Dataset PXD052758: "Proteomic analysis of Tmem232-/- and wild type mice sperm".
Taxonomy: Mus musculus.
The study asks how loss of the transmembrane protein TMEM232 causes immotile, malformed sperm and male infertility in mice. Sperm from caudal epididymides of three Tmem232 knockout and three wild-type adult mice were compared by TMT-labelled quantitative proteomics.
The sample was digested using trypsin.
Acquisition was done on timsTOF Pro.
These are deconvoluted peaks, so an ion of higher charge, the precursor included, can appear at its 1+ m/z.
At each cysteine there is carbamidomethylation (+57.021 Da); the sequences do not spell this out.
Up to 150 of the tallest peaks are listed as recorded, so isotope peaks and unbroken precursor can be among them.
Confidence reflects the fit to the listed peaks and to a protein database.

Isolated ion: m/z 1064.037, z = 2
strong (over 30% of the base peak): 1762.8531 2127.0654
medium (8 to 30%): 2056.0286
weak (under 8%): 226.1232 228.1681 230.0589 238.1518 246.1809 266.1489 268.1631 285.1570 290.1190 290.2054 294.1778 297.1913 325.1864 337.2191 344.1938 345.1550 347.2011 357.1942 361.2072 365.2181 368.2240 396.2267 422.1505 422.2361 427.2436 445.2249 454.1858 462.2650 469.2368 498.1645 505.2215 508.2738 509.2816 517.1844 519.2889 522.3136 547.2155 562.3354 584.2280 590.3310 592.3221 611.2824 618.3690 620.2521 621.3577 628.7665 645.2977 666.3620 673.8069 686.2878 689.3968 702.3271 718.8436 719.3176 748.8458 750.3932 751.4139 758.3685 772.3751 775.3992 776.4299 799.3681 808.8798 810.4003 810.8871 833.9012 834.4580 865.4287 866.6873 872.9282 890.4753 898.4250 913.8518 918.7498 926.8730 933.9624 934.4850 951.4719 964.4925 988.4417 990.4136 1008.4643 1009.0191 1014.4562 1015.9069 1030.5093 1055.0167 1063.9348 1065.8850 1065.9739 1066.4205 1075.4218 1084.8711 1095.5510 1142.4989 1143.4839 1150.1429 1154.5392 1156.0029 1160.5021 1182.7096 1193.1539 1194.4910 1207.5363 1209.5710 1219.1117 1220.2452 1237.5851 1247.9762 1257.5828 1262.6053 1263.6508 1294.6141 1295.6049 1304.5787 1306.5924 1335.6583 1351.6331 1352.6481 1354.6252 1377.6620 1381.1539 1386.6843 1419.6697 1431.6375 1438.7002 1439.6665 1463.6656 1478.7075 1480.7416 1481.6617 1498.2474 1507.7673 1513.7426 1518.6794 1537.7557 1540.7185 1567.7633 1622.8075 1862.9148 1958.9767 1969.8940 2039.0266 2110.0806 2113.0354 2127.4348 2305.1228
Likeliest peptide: APPVPGAVSGGSGEVDELFDVK 0.99
Calculated mass: 2126.0532 Da
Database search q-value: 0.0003
Organism: Mus musculus
Residues the ladder does not order: S12-E14, V21-K22
Interpreted peaks:
| m/z | ion |
|---|---|
| 228.17 | y2-H2O |
| 238.15 | a3 |
| 246.18 | y2 |
| 266.15 | b3 |
| 325.19 | VPGA internal |
| 347.20 | b4-H2O |
| 361.21 | y3 |
| 365.22 | b4 |
| 422.24 | PVPGA internal |
| 462.27 | b5 |
| 469.24 | PGAVSG internal |
| 508.27 | y4 |
| 519.29 | b6 |
| 562.34 | a7 |
| 590.33 | b7 |
| 621.36 | y5 |
| 689.40 | b8 |
| 750.39 | y6 |
| 776.43 | b9 |
| 865.43 | y7 |
| 872.93 | y18-H2O^2 |
| 890.48 | b11 |
| 964.49 | y8 |
| 1055.02 | precursor-H2O^2 |
| 1237.59 | y11 |
| 1294.61 | y12 |
| 1351.63 | y13 |
| 1352.65 | y13 iso1 |
| 1377.66 | b16 |
| 1537.76 | y15 |
| 1762.85 | y18 |
| 1958.98 | y20 |
| 2039.03 | y21-NH3 |
| 2056.03 | y21 |
| 2127.07 | precursor |